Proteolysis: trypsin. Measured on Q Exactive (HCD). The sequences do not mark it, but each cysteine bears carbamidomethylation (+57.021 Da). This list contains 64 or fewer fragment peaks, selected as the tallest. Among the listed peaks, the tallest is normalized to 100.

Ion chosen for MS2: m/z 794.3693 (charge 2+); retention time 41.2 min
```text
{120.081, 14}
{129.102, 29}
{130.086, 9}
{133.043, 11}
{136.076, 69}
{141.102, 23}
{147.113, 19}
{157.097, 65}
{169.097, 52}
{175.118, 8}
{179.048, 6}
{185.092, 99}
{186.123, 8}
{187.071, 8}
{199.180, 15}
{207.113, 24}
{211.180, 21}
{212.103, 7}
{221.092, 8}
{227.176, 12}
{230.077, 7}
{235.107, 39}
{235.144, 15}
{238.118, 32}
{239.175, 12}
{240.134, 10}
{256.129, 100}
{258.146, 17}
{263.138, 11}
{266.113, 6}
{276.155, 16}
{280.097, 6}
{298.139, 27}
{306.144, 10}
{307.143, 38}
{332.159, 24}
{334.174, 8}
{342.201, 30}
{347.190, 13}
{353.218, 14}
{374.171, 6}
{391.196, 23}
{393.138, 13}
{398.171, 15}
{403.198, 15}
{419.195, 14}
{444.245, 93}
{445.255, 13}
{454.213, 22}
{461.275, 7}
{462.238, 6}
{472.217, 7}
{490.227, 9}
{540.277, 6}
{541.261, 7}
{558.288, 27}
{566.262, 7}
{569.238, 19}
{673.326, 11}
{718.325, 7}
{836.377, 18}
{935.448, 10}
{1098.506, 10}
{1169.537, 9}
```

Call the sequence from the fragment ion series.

With a charge of 2+, the precursor at m/z 794.3693 amounts to 1586.724 Da as a neutral molecule.

y series | from C-terminus | start H2O + H+ (19.018):
y1 147.113: +128.095 = K
y2 276.155: +129.042 = E
y3 347.190: +71.035 = A
y4 444.245: +97.055 = P
y5 558.288: +114.043 = N
y7 836.377: +278.089 = a gap, perhaps D + Y, or F + M, or M + M(+15.99)
y8 935.448: +99.071 = V
y9 1098.506: +163.058 = Y
y10 1169.537: +71.031 = A
Difference between MH+ and the last y ion: 418.19 = residues not identified by this step

Beginning at a proton (1.007), read the b ions from the N-terminus:
b2 185.092: +184.085 = a gap, perhaps P + S
b3 256.129: +71.037 = A
b4 419.195: +163.066 = Y
b5 490.227: +71.032 = A

Result: [gap 184.085]AYAYV[gap 278.089]NPAEK, incomplete where a mass is shown.

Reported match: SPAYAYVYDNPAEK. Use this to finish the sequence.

Gap 184.085 -> SP (184.085)
Gap 278.089 -> YD (278.090)
The peptide's calculated mass is 1586.725 Da.

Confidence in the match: firm
Peak annotations: 129.102 (y1-H2O), 130.086 (y1-NH3), 136.076 (imm(Y)), 141.102 (PA-CO internal), 147.113 (y1), 157.097 (a2), 169.097 (PA internal), 185.092 (b2), 207.113 (AY-CO internal), 212.103 (NP internal), 230.077 (DN internal), 235.107 (AY internal), 235.144 (YV-CO internal), 238.118 (b3-H2O), 256.129 (b3), 258.146 (y2-H2O), 263.138 (YV internal), 276.155 (y2), 298.139 (PAE internal), 306.144 (AYA internal), 332.159 (PAY internal), 334.174 (AYV internal), 347.190 (y3), 391.196 (a4), 393.138 (YDN internal), 398.171 (YAY internal), 403.198 (PAYA internal), 419.195 (b4), 444.245 (y4), 472.217 (b5-H2O), 490.227 (b5), 540.277 (y5-H2O), 541.261 (y5-NH3), 558.288 (y5), 566.262 (PAYAY internal), 836.377 (y7), 935.448 (y8), 1098.506 (y9), 1169.537 (y10)